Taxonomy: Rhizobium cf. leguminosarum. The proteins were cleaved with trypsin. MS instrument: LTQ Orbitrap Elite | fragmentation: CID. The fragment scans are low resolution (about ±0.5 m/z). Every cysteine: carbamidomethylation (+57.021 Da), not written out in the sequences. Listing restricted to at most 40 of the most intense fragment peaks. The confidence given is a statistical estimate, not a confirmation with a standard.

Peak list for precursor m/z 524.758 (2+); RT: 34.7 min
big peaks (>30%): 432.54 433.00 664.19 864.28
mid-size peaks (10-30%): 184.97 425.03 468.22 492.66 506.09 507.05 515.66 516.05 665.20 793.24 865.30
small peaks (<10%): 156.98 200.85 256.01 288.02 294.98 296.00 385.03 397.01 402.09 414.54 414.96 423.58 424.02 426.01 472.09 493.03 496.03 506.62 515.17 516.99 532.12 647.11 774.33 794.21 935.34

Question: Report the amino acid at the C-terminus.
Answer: Arginine (R)

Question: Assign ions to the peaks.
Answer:
288.02 y2
402.09 y3
664.19 y5
793.24 y6
397.01 y6 2+
864.28 y7
432.54 y7 2+
935.34 y8
468.22 y8 2+
184.97 b2
256.01 b3
532.12 b5
647.11 b6
423.58 y7-H2O 2+
515.66 p-H2O 2+
665.20 y5 isotope
794.21 y6 isotope
865.30 y7 isotope

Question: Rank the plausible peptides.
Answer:
1. LAAEM[Oxidation]DNLR, probability 0.99

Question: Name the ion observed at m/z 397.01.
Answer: The ion y6 2+ accounts for m/z 397.01: the last 6 residues (EMDNLR), charge 2+.

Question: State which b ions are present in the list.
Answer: b2, b3, b5 and b6.